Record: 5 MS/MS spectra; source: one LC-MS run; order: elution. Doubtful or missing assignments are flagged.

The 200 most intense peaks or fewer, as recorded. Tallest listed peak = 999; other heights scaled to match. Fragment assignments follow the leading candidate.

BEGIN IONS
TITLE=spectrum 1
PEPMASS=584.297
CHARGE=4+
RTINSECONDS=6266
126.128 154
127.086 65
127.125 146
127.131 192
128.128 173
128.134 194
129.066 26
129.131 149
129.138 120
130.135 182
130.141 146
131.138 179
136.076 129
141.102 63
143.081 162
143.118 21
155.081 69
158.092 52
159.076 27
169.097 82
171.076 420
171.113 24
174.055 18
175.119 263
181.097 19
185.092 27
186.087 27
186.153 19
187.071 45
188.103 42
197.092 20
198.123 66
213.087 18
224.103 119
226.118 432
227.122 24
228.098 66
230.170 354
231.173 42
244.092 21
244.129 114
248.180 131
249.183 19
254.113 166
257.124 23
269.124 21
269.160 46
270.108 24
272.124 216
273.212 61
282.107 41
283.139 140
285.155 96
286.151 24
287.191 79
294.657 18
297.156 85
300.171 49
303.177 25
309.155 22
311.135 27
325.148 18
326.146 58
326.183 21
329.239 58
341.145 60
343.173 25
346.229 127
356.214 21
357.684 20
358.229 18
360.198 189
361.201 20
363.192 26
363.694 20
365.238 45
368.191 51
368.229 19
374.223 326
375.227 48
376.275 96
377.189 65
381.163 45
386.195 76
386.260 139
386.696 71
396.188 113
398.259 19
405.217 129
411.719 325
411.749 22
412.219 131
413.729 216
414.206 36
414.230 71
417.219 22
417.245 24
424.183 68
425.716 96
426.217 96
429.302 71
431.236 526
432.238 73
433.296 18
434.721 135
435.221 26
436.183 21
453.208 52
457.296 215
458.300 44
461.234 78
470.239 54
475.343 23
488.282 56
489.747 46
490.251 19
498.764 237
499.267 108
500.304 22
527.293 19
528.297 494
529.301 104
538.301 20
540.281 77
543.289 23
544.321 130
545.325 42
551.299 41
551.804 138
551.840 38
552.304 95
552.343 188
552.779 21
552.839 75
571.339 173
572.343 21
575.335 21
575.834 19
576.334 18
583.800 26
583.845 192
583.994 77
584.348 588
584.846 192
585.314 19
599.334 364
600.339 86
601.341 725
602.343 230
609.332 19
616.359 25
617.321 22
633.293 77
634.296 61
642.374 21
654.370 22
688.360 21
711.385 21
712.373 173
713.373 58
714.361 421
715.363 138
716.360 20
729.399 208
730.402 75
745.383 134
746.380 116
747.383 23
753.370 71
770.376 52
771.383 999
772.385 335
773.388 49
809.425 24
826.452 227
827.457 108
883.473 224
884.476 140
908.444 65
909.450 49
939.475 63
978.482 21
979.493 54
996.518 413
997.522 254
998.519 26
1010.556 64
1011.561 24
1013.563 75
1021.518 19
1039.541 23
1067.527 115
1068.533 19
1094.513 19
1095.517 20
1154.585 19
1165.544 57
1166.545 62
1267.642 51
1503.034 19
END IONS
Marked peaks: y1 at 175.12 | y2 at 303.18 | y3 at 360.20 | y4 at 431.24 | y5 at 544.32 | y6 at 601.34 | y7 at 729.40 | y8 at 826.45 | y8 2+ at 413.73 | y9 at 883.47 | y10 at 996.52 | y10 2+ at 498.76 | y12 at 1154.59 | y13 at 1267.64 | b1 at 287.19 | b2 at 374.22 | b4 at 528.30 | b5 at 599.33 | b6 at 714.36 | b7 at 771.38 | b9 at 939.48 | b11 at 1067.53 | y1-NH3 at 158.09 | y2-NH3 at 286.15 | y3-NH3 at 343.17 | y4-NH3 at 414.21 | y5-NH3 at 527.29 | y7-NH3 at 712.37 | y8-NH3 at 809.43 | y8-NH3 2+ at 405.22 | y10-NH3 at 979.49 | y11-H2O 2+ at 540.28 | b2-H2O at 356.21 | b7-H2O at 753.37 | b10-H2O at 978.48 | a2 at 346.23 | a4 at 500.30 | a5 at 571.34 | a11 at 1039.54 | internal PG-CO at 127.09 | internal GA at 129.07 | internal PA-CO at 141.10 | internal P[Oxidation]G-CO at 143.08 | internal GI-CO at 143.12 | internal PG at 155.08 | internal GT at 159.08 | internal PA at 169.10 | internal P[Oxidation]G at 171.08 | internal GI at 171.11 | internal SP at 185.09 | internal QG at 186.09 | internal AD at 187.07 | internal PQ-CO at 198.12 | internal PQ at 226.12 | internal GAD at 244.09 | internal P[Oxidation]GT-H2O at 254.11 | internal AGQ at 257.12 | internal DGP at 270.11 | internal P[Oxidation]GT at 272.12 | internal GPQ at 283.14 | internal PAGA at 297.16 | internal PGAD at 341.15 | internal P[Oxidation]GPQ at 396.19 | internal P[Oxidation]GPQG at 453.21 | tag ion at 230.17 | reporter ion at 126.13 | reporter ion at 127.13 | reporter ion at 127.13 | reporter ion at 128.13 | reporter ion at 128.13 | reporter ion at 129.13 | reporter ion at 129.14 | reporter ion at 130.14 | reporter ion at 130.14 | reporter ion at 131.14 | internal PQ isotope at 227.12 | tag ion isotope at 231.17 | y3 isotope at 361.20 | b2 isotope at 375.23 | y8 2+ isotope at 414.23 | y4 isotope at 432.24 | y10 2+ isotope at 499.27 | b4 isotope at 529.30 | y5 isotope at 545.33 | a5 isotope at 572.34 | b5 isotope at 600.34 | y6 isotope at 602.34 | y7-NH3 isotope at 713.37 | b6 isotope at 715.36 | b6 2nd isotope at 716.36 | y7 isotope at 730.40 | b7 isotope at 772.39 | b7 2nd isotope at 773.39 | y8 isotope at 827.46 | y9 isotope at 884.48 | y10 isotope at 997.52 | y10 2nd isotope at 998.52 | b11 isotope at 1068.53
Likeliest peptide: [TMT6plex]-GSPGADGPAGAP[Oxidation]GTP[Oxidation]GPQGIAGQR (70%)

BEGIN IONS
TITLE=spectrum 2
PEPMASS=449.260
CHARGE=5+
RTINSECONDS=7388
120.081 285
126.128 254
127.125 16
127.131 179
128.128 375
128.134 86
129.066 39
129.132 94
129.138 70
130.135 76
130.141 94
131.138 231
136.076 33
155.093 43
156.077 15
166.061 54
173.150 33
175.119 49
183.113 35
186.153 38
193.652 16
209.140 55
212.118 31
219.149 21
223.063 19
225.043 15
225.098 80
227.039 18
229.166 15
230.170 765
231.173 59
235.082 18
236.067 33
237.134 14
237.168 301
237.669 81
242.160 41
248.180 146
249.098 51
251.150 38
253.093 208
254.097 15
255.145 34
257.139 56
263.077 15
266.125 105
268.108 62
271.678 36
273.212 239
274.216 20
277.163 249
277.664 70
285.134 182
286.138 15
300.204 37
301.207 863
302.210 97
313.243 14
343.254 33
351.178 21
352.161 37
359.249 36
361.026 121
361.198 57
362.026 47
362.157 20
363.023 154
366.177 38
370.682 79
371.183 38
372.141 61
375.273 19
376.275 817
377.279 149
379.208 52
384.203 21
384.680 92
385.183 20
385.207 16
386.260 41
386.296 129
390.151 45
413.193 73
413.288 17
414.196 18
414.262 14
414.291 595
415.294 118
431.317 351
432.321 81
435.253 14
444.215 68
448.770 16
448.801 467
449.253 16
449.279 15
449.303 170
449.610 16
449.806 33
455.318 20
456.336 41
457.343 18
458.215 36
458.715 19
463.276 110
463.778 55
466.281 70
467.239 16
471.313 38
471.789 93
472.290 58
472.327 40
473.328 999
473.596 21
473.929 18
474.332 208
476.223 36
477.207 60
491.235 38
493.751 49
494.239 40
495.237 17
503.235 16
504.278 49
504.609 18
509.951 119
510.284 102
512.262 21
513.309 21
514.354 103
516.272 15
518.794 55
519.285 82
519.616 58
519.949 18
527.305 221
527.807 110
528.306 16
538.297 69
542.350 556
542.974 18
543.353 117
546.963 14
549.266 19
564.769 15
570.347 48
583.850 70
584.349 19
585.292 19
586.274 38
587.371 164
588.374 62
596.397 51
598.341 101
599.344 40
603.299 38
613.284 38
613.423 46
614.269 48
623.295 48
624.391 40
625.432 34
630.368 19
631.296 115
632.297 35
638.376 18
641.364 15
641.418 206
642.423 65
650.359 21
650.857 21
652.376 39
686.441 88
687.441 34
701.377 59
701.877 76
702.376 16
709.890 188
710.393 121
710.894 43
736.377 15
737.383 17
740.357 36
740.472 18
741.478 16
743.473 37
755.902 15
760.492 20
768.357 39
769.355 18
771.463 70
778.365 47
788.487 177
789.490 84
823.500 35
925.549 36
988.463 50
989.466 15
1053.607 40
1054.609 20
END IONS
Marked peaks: y1 at 376.28 | y2 at 473.33 | y2 2+ at 237.17 | y3 at 587.37 | y4 at 686.44 | y5 at 823.50 | y7 2+ at 538.30 | b1 at 301.21 | b2 at 414.29 | b3 at 542.35 | b4 at 641.42 | b5 at 788.49 | b6 at 925.55 | b6 2+ at 463.28 | b7 at 1053.61 | b7 2+ at 527.31 | b8 2+ at 583.85 | b9 2+ at 652.38 | b9 3+ at 435.25 | b10 2+ at 709.89 | b10 3+ at 473.60 | b11 3+ at 519.29 | y1-NH3 at 359.25 | y2-H2O at 455.32 | y3-NH3 at 570.35 | y9-NH3 2+ at 650.36 | b4-NH3 at 624.39 | b5-NH3 at 771.46 | b7-NH3 2+ at 518.79 | b10-NH3 2+ at 701.38 | a1 at 273.21 | a2 at 386.30 | a3 at 514.35 | a4 at 613.42 | a5 at 760.49 | internal HV-CO at 209.14 | internal HD-CO at 225.10 | internal HV at 237.13 | internal IH at 251.15 | internal HD at 253.09 | internal FH-CO at 257.14 | internal HQ at 266.13 | internal FH at 285.13 | internal HVN at 351.18 | internal DHV at 352.16 | internal IHD at 366.18 | internal HQI at 379.21 | internal VFH at 384.20 | internal HDH at 390.15 | internal FHQ at 413.19 | internal QIHD at 494.24 | internal IHDH at 503.24 | internal QVFH at 512.26 | imm(F) at 120.08 | tag ion at 230.17 | reporter ion at 126.13 | reporter ion at 127.13 | reporter ion at 127.13 | reporter ion at 128.13 | reporter ion at 128.13 | reporter ion at 129.13 | reporter ion at 129.14 | reporter ion at 130.14 | reporter ion at 130.14 | reporter ion at 131.14 | tag ion isotope at 231.17 | y2 2+ isotope at 237.67 | internal HD isotope at 254.10 | a1 isotope at 274.22 | internal FH isotope at 286.14 | b1 isotope at 302.21 | y1 isotope at 377.28 | internal FHQ isotope at 414.20 | b2 isotope at 415.29 | b6 2+ isotope at 463.78 | b10 3+ isotope at 473.93 | y2 isotope at 474.33 | b11 3+ isotope at 519.62 | b11 3+ 2nd isotope at 519.95 | b7 2+ isotope at 527.81 | b7 2+ 2nd isotope at 528.31 | b3 isotope at 543.35 | b8 2+ isotope at 584.35 | y3 isotope at 588.37 | b4 isotope at 642.42 | y9-NH3 2+ isotope at 650.86 | y4 isotope at 687.44 | b10-NH3 2+ isotope at 701.88 | b10-NH3 2+ 2nd isotope at 702.38 | b10 2+ isotope at 710.39 | b10 2+ 2nd isotope at 710.89 | b5 isotope at 789.49 | b7 isotope at 1054.61
Likeliest peptide: [TMT6plex]-ALQVFHQIHDHVNPK[TMT6plex] with an M+1 precursor (99%)
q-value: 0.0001
Protein: Indoleamine 2,3-dioxygenase 1 (IDO1, P14902)
Position in protein: 210-224

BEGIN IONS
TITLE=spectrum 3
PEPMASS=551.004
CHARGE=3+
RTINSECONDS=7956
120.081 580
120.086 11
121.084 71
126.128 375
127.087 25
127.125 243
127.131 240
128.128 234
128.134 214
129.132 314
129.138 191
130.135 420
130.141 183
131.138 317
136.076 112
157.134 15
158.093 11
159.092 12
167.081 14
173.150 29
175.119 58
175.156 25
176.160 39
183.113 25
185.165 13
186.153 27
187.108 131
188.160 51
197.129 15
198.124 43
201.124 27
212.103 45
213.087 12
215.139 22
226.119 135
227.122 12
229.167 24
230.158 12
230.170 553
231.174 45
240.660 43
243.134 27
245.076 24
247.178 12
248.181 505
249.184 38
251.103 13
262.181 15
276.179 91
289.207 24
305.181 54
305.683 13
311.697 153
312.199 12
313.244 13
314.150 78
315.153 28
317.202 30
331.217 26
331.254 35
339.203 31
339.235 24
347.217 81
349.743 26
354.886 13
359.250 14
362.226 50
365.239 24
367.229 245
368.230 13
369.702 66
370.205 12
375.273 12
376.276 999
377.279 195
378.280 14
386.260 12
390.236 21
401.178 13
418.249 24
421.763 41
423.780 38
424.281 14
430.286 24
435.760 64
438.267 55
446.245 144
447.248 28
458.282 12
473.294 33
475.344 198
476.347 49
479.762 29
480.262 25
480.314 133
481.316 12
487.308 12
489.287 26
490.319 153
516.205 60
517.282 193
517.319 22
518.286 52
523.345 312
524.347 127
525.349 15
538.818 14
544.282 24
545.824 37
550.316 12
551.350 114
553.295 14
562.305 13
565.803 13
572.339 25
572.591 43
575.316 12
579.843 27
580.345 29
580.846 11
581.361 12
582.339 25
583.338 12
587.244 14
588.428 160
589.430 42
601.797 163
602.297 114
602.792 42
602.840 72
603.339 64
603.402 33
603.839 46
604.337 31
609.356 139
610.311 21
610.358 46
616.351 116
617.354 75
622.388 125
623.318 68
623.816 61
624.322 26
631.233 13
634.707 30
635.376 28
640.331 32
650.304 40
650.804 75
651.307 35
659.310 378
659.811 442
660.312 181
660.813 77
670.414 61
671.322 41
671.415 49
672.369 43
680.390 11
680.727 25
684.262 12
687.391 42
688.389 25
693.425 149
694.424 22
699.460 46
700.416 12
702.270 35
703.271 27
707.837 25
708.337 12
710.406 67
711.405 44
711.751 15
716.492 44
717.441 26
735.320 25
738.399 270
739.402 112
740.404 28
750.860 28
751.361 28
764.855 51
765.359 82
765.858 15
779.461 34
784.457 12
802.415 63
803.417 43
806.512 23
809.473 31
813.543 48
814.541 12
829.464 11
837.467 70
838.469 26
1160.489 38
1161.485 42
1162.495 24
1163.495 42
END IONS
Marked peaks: y1 at 376.28 | y2 at 475.34 | y3 at 588.43 | y4 at 716.49 | y5 at 813.54 | b1 at 367.23 | b2 at 480.31 | b2 2+ at 240.66 | b3 at 609.36 | b3 2+ at 305.18 | b4 at 738.40 | b4 2+ at 369.70 | b5 at 837.47 | y1-NH3 at 359.25 | y4-NH3 at 699.46 | a1 at 339.24 | a3 at 581.36 | a4 at 710.41 | a5 at 809.47 | internal PQL at 339.20 | tag ion at 230.17 | reporter ion at 126.13 | reporter ion at 127.13 | reporter ion at 127.13 | reporter ion at 128.13 | reporter ion at 128.13 | reporter ion at 129.13 | reporter ion at 129.14 | reporter ion at 130.14 | reporter ion at 130.14 | reporter ion at 131.14 | tag ion isotope at 231.17 | b3 2+ isotope at 305.68 | b1 isotope at 368.23 | b4 2+ isotope at 370.21 | y1 isotope at 377.28 | y1 2nd isotope at 378.28 | y2 isotope at 476.35 | b2 isotope at 481.32 | y3 isotope at 589.43 | b3 isotope at 610.36 | a4 isotope at 711.41 | b4 isotope at 739.40 | b4 2nd isotope at 740.40 | y5 isotope at 814.54 | b5 isotope at 838.47
Likeliest peptide: [TMT6plex]-HLEEVPQLVK[TMT6plex] with an M+1 precursor (99%)
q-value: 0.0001
Protein: NLR family CARD domain-containing protein 4 (NLRC4, Q9NPP4)
Position in protein: 902-911

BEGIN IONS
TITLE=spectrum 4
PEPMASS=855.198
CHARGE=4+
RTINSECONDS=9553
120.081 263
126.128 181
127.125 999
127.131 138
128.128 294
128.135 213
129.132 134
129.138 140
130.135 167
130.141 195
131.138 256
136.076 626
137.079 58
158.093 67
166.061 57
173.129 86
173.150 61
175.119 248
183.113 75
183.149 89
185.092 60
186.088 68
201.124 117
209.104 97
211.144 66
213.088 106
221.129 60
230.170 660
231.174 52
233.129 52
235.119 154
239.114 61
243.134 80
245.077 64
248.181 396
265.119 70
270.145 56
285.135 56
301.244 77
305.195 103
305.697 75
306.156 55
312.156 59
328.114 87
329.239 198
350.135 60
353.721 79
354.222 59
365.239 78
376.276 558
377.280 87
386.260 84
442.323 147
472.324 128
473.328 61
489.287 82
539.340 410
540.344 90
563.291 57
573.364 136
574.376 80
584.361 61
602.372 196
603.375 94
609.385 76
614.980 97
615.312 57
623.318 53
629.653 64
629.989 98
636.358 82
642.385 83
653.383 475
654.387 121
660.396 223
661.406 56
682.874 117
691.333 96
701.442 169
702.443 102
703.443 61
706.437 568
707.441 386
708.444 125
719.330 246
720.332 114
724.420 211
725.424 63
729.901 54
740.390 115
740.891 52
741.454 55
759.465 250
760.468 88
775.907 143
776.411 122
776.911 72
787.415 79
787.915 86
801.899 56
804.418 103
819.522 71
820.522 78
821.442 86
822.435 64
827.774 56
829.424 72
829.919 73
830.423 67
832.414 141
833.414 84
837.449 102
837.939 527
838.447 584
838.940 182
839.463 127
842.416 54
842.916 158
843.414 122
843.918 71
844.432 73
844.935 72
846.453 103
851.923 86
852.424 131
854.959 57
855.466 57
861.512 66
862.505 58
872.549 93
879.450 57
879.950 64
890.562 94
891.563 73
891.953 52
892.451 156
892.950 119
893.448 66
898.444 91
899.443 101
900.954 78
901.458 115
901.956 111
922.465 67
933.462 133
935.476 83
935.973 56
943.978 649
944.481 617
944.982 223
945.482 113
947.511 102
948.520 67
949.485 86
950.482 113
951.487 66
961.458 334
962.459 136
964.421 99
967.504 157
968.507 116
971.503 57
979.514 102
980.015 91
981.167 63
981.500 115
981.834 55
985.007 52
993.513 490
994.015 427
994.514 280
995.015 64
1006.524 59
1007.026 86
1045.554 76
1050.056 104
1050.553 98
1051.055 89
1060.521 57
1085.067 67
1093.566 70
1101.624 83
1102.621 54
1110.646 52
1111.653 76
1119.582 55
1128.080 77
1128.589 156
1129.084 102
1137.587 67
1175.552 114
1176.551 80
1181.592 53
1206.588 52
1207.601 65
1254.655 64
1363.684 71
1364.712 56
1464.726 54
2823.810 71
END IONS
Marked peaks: y1 at 376.28 | y2 at 539.34 | y3 at 653.38 | y4 at 724.42 | y6 at 967.50 | y9 at 1254.66 | y14 2+ at 922.47 | b1 at 329.24 | b2 at 442.32 | b3 at 573.36 | b4 at 660.40 | b5 at 759.47 | b6 at 872.55 | b8 at 1101.62 | b11 2+ at 729.90 | b12 2+ at 787.42 | y3-NH3 at 636.36 | y5-NH3 at 821.44 | y6-NH3 at 950.48 | b4-H2O at 642.39 | b5-H2O at 741.45 | b13-H2O 2+ at 851.92 | b13-NH3 2+ at 852.42 | a1 at 301.24 | prec-CH4SO 4+ at 838.94 | imm(Y) at 136.08 | tag ion at 230.17 | reporter ion at 126.13 | reporter ion at 127.13 | reporter ion at 127.13 | reporter ion at 128.13 | reporter ion at 128.14 | reporter ion at 129.13 | reporter ion at 129.14 | reporter ion at 130.14 | reporter ion at 130.14 | reporter ion at 131.14 | imm(Y) isotope at 137.08 | tag ion isotope at 231.17 | y1 isotope at 377.28 | y2 isotope at 540.34 | y3 isotope at 654.39 | b4 isotope at 661.41 | y4 isotope at 725.42 | b5 isotope at 760.47 | b12 2+ isotope at 787.92 | y6-NH3 isotope at 951.49 | y6 isotope at 968.51 | b8 isotope at 1102.62
Likeliest peptide: [TMT6plex]-VLMSVLNDNSRDM[Oxidation]TEVISSLENANYK[TMT6plex] with an M+1 precursor (90%)
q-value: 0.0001
Protein: Complement C2 (C2, P06681)
Position in protein: 304-329

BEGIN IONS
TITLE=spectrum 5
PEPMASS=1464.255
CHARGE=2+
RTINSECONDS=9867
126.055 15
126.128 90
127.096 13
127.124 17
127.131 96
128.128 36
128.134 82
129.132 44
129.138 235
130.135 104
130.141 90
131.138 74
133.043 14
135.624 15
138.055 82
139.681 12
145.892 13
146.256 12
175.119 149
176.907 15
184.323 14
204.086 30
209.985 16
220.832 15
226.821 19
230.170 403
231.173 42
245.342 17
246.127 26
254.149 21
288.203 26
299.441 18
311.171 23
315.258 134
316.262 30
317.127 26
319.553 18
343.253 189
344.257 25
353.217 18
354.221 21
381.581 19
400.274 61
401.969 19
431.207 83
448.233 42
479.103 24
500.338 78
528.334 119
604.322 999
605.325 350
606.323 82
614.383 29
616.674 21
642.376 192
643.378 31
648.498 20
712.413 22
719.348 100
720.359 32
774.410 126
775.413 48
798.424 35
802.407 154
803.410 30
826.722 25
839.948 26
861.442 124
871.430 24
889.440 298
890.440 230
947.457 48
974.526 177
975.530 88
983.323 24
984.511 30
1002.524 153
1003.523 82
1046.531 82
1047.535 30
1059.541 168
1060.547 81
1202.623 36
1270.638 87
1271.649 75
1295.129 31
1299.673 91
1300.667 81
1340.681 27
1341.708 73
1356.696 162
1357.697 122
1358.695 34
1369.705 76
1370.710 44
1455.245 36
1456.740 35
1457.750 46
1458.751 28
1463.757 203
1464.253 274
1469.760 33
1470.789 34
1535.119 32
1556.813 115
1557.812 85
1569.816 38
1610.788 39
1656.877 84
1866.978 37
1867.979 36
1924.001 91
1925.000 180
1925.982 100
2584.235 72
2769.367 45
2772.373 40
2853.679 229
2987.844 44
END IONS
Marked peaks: y1 at 175.12 | y2 at 288.20 | y3 at 448.23 | y5 at 604.32 | y6 at 719.35 | y8 at 947.46 | y9 at 1046.53 | y11 at 1202.62 | y12 at 1299.67 | y13 at 1356.70 | y14 at 1469.76 | y15 at 1556.81 | y18 at 1866.98 | y19 at 1924.00 | b1 at 343.25 | b2 at 400.27 | b3 at 528.33 | b4 at 642.38 | b5 at 802.41 | b6 at 889.44 | b7 at 1002.52 | b8 at 1059.54 | b10 at 1270.64 | b11 at 1369.71 | b12 at 1456.74 | b13 at 1569.82 | y3-NH3 at 431.21 | b6-H2O at 871.43 | b7-H2O at 984.51 | a1 at 315.26 | a3 at 500.34 | a4 at 614.38 | a5 at 774.41 | a6 at 861.44 | a7 at 974.53 | a11 at 1341.71 | internal PGV at 254.15 | internal PNV at 311.17 | internal GVC[Carbamidomethyl] at 317.13 | internal PGVV at 353.22 | imm(C(cam)) at 133.04 | tag ion at 230.17 | reporter ion at 126.13 | reporter ion at 127.12 | reporter ion at 127.13 | reporter ion at 128.13 | reporter ion at 128.13 | reporter ion at 129.13 | reporter ion at 129.14 | reporter ion at 130.14 | reporter ion at 130.14 | reporter ion at 131.14 | tag ion isotope at 231.17 | a1 isotope at 316.26 | b1 isotope at 344.26 | y5 isotope at 605.33 | y5 2nd isotope at 606.32 | b4 isotope at 643.38 | a5 isotope at 775.41 | b5 isotope at 803.41 | b6 isotope at 890.44 | a7 isotope at 975.53 | b7 isotope at 1003.52 | y9 isotope at 1047.54 | b8 isotope at 1060.55 | b10 isotope at 1271.65 | y12 isotope at 1300.67 | y13 isotope at 1357.70 | y13 2nd isotope at 1358.70 | b11 isotope at 1370.71 | b12 isotope at 1457.75 | b12 2nd isotope at 1458.75 | y15 isotope at 1557.81 | y18 isotope at 1867.98 | y19 isotope at 1925.00
Likeliest peptide: [TMT6plex]-IGQNC[Carbamidomethyl]SIGPNVSLGPGVVVEDGVC[Carbamidomethyl]IR with an M+2 precursor (90%)
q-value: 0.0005
Protein: Mannose-1-phosphate guanylyltransferase catalytic subunit beta (GMPPB, Q9Y5P6)
Position in protein: 262-287

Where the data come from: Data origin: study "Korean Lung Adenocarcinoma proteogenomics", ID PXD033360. The sample was obtained from Homo sapiens. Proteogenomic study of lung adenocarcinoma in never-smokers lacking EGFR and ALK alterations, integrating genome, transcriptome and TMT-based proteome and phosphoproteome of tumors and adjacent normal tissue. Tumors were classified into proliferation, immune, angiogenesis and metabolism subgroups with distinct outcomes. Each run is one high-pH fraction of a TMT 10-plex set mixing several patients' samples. Sample conditions: material: lung tissue; clinical group: never-smoker lung adenocarcinoma without EGFR or ALK alteration; extract: tryptic peptides, high-pH reversed-phase fraction, global proteome; fraction: 18. For digestion, trypsin was used. Spectra from Q Exactive, fragmentation method HCD.